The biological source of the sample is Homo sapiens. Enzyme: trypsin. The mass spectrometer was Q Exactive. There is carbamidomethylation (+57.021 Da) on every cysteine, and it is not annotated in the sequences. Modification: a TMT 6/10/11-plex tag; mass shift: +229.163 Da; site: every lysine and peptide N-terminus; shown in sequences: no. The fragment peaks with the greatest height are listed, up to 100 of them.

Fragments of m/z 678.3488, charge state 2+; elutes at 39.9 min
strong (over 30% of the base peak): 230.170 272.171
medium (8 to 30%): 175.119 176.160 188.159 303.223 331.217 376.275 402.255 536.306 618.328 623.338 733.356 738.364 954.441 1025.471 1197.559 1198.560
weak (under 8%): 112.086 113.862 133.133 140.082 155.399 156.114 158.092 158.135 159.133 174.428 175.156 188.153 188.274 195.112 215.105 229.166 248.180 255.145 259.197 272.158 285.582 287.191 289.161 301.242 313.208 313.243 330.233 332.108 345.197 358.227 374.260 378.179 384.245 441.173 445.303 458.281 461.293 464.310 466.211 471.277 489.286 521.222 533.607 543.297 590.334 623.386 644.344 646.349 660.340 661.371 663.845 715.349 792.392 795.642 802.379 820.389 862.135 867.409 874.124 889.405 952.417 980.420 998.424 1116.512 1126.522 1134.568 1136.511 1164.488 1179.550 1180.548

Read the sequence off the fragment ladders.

Precursor m/z 678.3488, charge 2+, neutral mass 1354.683 Da.

Series: y; read from: C-terminus; start: water plus a proton (19.018):
y1 376.275: +357.257 = K(+229.16)
y2 536.306: +160.031 = C(+57.02)
y3 623.338: +87.032 = S
y4 738.364: +115.026 = D
y5 867.409: +129.045 = E
y6 954.441: +87.032 = S
y7 1025.471: +71.030 = A
MH+ minus the last y ion: 330.22 = T with the terminal +229.16

For the b series, read from the N-terminus and start from a proton (1.007):
b1 331.217: +330.210 = T with the terminal +229.16
b2 402.255: +71.038 = A
b3 489.286: +87.031 = S
b4 618.328: +129.042 = E
b5 733.356: +115.028 = D
b6 820.389: +87.033 = S
b7 980.420: +160.031 = C(+57.02)
Gap between the last b ion and the whole peptide (MH+, less water): 357.26 = K(+229.16)

It matches TASEDSCK, which is 1354.680 Da by calculation.

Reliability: 0.99
Peak identities:
376.275,y1+
536.306,y2+
623.338,y3+
738.364,y4+
867.409,y5+
954.441,y6+
1025.471,y7+
331.217,b1+
402.255,b2+
489.286,b3+
618.328,b4+
733.356,b5+
820.389,b6+
980.420,b7+
384.245,b2-H2O+
471.277,b3-H2O+
715.349,b5-H2O+
802.379,b6-H2O+
303.223,a1+
374.260,a2+
461.293,a3+
590.334,a4+
792.392,a6+
952.417,a7+
332.108,internal-SED
230.170,whole tag